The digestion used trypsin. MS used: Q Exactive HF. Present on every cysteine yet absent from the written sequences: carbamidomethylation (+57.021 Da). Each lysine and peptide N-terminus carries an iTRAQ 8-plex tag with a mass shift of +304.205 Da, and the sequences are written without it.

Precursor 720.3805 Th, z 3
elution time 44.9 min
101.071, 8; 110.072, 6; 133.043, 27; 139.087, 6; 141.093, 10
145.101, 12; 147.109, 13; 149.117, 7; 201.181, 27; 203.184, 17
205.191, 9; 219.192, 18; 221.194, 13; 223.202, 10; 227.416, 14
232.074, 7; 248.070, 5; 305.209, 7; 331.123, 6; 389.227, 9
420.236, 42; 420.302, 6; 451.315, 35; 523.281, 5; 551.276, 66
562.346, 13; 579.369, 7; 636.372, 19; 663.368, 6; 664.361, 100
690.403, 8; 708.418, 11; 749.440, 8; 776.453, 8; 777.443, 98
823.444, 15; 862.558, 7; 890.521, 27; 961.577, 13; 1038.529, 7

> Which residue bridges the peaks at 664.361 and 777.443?
The spacing of 113.082 matches leucine or isoleucine (L/I), whose residue mass is 113.084.

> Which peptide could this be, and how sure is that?
DMLLLACSQDEQK
Est. probability: 99%
Could also be: none found

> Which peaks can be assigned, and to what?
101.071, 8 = imm. Q; 110.072, 6 = ?; 133.043, 27 = imm. C(cam); 139.087, 6 = ?; 141.093, 10 = ?
145.101, 12 = ?; 147.109, 13 = ?; 149.117, 7 = ?; 201.181, 27 = ?; 203.184, 17 = ?
205.191, 9 = ?; 219.192, 18 = ?; 221.194, 13 = ?; 223.202, 10 = ?; 227.416, 14 = ?
232.074, 7 = internal AC; 248.070, 5 = internal CS; 305.209, 7 = cleaved tag; 331.123, 6 = internal SQD; 389.227, 9 = ?
420.236, 42 = b1; 420.302, 6 = ?; 451.315, 35 = y1; 523.281, 5 = a2; 551.276, 66 = b2
562.346, 13 = y2-17; 579.369, 7 = y2; 636.372, 19 = a3; 663.368, 6 = ?; 664.361, 100 = b3
690.403, 8 = y3-18; 708.418, 11 = y3; 749.440, 8 = ?; 776.453, 8 = ?; 777.443, 98 = b4
823.444, 15 = y4; 862.558, 7 = ?; 890.521, 27 = b5; 961.577, 13 = b6; 1038.529, 7 = y6

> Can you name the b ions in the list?
b1, b2, b3, b4, b5 and b6.

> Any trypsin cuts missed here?
No missed sites.